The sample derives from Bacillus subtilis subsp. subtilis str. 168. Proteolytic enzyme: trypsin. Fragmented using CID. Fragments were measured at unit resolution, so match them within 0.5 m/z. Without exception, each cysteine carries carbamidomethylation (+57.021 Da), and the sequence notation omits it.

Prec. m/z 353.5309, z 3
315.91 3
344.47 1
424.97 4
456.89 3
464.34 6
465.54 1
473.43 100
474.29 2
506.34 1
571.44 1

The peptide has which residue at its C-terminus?
That is lysine (K).

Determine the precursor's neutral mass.
1057.571 Da, calculated as (m/z − 1.00728) × 3.

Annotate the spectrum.
506.34 y4+ | 424.97 y6++ | 473.43 y7++ | 315.91 y7+++ | 456.89 b7++ | 464.34 y7-H2O++

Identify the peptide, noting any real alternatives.
IPRWPFDK
ID confidence: secure, 99%

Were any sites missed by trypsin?
No cut occurred after R3, so the count is 1.